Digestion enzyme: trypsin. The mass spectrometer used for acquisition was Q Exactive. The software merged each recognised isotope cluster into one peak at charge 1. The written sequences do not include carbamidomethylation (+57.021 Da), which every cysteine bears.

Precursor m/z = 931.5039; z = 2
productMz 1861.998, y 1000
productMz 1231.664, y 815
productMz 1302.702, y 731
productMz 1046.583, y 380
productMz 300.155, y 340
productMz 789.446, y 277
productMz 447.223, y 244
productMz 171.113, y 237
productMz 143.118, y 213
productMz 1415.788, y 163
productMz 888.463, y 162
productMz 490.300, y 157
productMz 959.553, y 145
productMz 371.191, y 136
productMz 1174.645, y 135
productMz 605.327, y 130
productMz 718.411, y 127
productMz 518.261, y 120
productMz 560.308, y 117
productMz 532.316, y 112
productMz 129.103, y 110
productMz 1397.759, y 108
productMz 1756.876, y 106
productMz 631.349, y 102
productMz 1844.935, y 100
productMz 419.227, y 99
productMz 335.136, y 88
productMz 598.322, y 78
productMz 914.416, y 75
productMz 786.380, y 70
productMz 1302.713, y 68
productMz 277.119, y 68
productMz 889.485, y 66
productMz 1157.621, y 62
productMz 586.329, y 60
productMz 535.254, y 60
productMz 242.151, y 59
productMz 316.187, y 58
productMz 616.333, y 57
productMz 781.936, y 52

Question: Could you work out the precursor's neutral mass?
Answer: By the relation M = (m/z − 1.00728) × 2, M is 1860.993 Da.

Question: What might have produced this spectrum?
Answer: GIEFLAGQSAVALDNTKK
ID confidence: very high

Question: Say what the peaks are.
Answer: 490.300 y4, 605.327 y5, 718.411 y6, 789.446 y7, 959.553 y9, 1046.583 y10, 1174.645 y11, 1231.664 y12, 616.333 y12^2+, 1302.702 y13, 1415.788 y14, 781.936 y15^2+, 171.113 b2, 300.155 b3, 447.223 b4, 560.308 b5, 631.349 b6, 129.103 y1-18, 1157.621 y11-17, 143.118 a2, 419.227 a4, 532.316 a5, 1861.998 p, 242.151 internal LAG, 277.119 internal EF

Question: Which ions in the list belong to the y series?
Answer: y4, y5, y6, y7, y9, y10, y11, y12, y13, y14 and y15.

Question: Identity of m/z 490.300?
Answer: m/z 490.300 corresponds to y4, i.e. the last 4 residues (NTKK), charge 1+.

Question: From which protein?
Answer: Rieske domain-containing protein (NEMVEDRAFT_v1g86396, A7RMA2), residues 196 to 213.

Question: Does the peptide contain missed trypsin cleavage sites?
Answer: Cleavage was missed after K17, for a total of 1.